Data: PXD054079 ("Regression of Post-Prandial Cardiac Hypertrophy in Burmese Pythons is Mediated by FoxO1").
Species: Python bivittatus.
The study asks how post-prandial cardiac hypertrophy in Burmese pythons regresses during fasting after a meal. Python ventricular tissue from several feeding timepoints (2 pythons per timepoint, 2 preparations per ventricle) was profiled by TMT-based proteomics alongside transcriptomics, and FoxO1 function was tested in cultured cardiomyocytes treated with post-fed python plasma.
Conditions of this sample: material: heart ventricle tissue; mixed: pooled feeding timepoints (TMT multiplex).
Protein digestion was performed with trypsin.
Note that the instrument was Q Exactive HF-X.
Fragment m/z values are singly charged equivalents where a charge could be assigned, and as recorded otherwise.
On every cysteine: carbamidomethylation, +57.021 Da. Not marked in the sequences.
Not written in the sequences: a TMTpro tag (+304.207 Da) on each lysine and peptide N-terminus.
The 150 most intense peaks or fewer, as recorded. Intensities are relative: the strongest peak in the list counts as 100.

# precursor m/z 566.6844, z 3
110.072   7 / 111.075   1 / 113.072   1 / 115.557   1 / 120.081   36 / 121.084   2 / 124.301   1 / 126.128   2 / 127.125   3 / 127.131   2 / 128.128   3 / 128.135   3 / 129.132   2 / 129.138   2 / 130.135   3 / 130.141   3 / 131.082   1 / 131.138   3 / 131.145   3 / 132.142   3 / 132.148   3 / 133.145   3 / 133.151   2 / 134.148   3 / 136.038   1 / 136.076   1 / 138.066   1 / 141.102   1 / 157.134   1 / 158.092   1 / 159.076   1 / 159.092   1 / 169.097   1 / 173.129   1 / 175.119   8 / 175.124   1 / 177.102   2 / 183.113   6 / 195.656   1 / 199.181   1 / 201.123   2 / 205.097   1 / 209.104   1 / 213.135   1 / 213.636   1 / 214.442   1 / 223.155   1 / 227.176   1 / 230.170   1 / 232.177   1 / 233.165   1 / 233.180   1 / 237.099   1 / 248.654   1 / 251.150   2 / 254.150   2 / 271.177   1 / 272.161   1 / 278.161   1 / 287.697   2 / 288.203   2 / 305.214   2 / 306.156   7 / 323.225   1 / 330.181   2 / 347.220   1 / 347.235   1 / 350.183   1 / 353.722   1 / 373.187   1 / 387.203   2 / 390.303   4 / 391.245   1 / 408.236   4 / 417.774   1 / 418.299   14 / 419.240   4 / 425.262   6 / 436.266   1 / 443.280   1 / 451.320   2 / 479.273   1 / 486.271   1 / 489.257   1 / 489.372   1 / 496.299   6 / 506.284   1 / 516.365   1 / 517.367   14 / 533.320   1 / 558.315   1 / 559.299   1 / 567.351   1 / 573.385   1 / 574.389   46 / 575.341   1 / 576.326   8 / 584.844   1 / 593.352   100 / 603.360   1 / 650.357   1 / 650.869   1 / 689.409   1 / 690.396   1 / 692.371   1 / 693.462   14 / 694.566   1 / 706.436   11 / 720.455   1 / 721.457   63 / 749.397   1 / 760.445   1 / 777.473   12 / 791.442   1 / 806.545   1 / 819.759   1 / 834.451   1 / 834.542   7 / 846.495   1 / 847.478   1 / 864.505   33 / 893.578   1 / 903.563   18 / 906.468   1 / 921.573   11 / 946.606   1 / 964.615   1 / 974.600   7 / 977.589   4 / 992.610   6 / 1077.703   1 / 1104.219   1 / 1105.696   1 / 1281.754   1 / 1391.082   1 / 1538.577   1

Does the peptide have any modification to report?
No, there is none to report.

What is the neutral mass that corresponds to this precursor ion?
1697.031 Da, the result of (m/z minus 1.00728) times 3.

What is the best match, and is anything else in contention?
#1 LVGFISAIPAHIR 99%

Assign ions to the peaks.
110.07 imm(H), 111.08 imm(H) 13C, 120.08 imm(F), 121.08 imm(F) 13C, 126.13 reporter, 127.13 reporter, 127.13 reporter, 128.13 reporter, 128.14 reporter, 129.13 reporter, 129.14 reporter, 130.14 reporter, 130.14 reporter, 131.08 int SA-CO, 131.14 reporter, 131.15 reporter, 132.14 reporter, 132.15 reporter, 133.15 reporter, 133.15 reporter, 134.15 reporter, 141.10 int PA-CO, 158.09 y1-NH3, 159.08 int SA, 169.10 int PA, 173.13 int IS-CO, 175.12 y1, 177.10 int GF-CO, 183.11 int IS-H2O, 201.12 int IS, 205.10 int GF, 209.10 int AH, 213.14 y3++, 213.64 y3++ 13C, 223.16 int HI-CO, 248.65 y4++, 251.15 int HI, 254.15 int ISA-H2O, 271.18 y2-NH3, 272.16 int ISA, 288.20 y2, 305.21 tag ion, 306.16 int PAH, 353.72 y6++, 390.30 a1, 408.24 y3-NH3, 418.30 b1, 419.24 int IPAH, 425.26 y3, 479.27 y4-NH3, 489.37 a2, 496.30 y4, 517.37 b2, 574.39 b3, 576.33 y5-NH3, 593.35 y5, 689.41 y6-NH3, 693.46 a4, 706.44 y6, 721.46 b4, 760.45 y7-NH3, 777.47 y7, 806.55 a5, 834.54 b5, 846.50 y8-H2O, 847.48 y8-NH3, 864.51 y8, 893.58 a6, 903.56 b6-H2O, 921.57 b6, 964.62 a7, 974.60 b7-H2O, 977.59 y9, 992.61 b7, 1077.70 a8, 1105.70 b8

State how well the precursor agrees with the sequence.
Error 0.0 ppm vs. calculated m/z 566.6844.

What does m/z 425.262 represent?
The peak at m/z 425.262 is y3: the last 3 residues (HIR), charge 1+.